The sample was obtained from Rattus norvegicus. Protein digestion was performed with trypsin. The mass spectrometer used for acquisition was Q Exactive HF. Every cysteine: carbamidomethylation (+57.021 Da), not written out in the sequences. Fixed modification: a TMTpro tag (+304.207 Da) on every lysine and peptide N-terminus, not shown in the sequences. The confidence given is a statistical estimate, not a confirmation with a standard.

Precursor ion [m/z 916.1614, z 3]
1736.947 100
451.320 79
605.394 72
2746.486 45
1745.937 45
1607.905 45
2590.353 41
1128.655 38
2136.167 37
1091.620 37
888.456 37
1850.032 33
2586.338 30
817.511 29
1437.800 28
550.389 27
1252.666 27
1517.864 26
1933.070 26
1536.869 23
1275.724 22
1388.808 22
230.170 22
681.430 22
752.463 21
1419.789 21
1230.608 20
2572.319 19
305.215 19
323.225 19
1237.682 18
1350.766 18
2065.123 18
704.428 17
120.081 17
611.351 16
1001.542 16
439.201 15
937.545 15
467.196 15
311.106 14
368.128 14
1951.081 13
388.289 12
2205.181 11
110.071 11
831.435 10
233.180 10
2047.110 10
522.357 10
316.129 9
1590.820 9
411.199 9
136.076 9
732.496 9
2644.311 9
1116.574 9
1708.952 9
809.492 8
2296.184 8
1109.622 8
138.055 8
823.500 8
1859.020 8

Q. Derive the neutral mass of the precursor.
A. 2745.462 Da = 3 × (m/z − 1.00728).

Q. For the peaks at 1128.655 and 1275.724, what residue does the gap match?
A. A gap of 147.069 fits phenylalanine (F), residue mass 147.068.

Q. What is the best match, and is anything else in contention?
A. FKEDFLQGGDIGGYCK (high, 99%)

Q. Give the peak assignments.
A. 120.081 Imm-F, 136.076 Imm-Y, 305.215 tag ion, 451.320 y1, 611.351 y2, 831.435 y4, 888.456 y5, 1001.542 y6, 1116.574 y7, 1128.655 b4, 1230.608 y9, 1275.724 b5, 1388.808 b6, 1745.937 b10, 1859.020 b11, 2746.486 precursor

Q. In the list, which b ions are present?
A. b4, b5, b6, b10 and b11.

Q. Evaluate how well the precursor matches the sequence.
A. By calculation the m/z is 916.1612, which means an error of +0.2 ppm.